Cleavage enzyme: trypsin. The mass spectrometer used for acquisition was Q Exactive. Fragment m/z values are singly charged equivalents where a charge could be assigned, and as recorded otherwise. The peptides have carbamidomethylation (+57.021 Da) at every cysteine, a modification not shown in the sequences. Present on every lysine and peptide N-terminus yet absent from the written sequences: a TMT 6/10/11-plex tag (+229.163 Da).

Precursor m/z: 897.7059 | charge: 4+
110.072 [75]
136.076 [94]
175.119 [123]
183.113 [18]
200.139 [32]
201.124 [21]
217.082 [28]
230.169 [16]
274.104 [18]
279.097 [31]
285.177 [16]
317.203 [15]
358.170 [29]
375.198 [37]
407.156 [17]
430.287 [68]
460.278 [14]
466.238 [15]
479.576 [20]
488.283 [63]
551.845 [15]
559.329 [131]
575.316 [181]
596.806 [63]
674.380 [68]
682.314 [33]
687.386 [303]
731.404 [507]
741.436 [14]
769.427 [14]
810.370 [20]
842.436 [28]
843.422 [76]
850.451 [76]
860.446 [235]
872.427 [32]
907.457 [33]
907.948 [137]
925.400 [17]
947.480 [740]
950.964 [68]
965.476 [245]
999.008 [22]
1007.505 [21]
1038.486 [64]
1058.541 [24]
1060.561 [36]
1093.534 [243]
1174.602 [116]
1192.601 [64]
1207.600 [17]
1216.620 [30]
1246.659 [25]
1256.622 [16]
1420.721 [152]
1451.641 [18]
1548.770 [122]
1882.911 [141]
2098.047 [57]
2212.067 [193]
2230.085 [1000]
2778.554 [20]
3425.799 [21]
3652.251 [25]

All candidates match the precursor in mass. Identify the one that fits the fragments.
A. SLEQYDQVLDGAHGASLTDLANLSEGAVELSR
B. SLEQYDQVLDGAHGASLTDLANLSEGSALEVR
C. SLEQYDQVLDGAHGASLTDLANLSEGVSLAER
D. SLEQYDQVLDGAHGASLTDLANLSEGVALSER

C, SLEQYDQVLDGAHGASLTDLANLSEGVSLAER.

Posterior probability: 0.99
Annotated peaks:
110.072 → immonium H
136.076 → immonium Y
175.119 → y1
183.113 → int. SL-H2O
201.124 → int. SL
217.082 → int. TD
230.169 → tag ion
274.104 → int. SEG
279.097 → int. YD
317.203 → b1
358.170 → y3-NH3
375.198 → y3
407.156 → int. QYD
430.287 → b2
488.283 → y4
559.329 → b3
575.316 → y5
674.380 → y6
687.386 → b4
731.404 → y7
842.436 → y8-H2O
843.422 → b13++
850.451 → b5
860.446 → y8
907.457 → b15++
947.480 → y9
950.964 → b16++
965.476 → b6
1007.505 → b17++
1060.561 → y10
1093.534 → b7
1174.602 → y11
1192.601 → b8
1207.600 → b21++
1420.721 → b10
1548.770 → b12
1882.911 → b16-H2O
2098.047 → b18-NH3
2212.067 → b19-H2O
2230.085 → b19